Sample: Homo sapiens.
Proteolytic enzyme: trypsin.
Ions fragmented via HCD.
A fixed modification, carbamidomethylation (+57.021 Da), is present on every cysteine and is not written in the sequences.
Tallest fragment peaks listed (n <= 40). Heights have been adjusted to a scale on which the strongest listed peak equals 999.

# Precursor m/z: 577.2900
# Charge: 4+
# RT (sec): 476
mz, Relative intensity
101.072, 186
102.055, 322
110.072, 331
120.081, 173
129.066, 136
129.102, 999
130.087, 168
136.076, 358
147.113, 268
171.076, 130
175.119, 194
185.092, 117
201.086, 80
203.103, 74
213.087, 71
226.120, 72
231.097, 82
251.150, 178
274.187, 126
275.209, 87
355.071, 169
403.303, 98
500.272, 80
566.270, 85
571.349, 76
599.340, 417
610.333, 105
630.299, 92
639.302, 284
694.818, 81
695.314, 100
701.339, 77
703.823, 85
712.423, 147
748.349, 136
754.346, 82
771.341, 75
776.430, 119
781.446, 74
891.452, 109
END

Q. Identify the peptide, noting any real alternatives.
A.
- KLEEVLSTEGAEEN[Deamidated]GNSDKKK: very high, 98%

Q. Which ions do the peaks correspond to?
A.
129.102	y1-H2O
599.340	b5
102.055	Imm-E
639.302	y12^2+
147.113	y1
130.087	y1-NH3
712.423	b6
776.430	y7
891.452	y8
695.314	y13-NH3^2+
403.303	y3
630.299	y12-H2O^2+
275.209	y2
566.270	y10-H2O^2+
703.823	y13^2+
754.346	y14^2+
694.818	y13-H2O^2+
500.272	b4
571.349	a5
781.446	b7-H2O

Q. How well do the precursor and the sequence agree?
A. The m/z should be 577.2894 in theory, so the error is +1.0 ppm.

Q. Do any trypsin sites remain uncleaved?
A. Cleavage did not occur after K1, K19 and K20; the total is 3.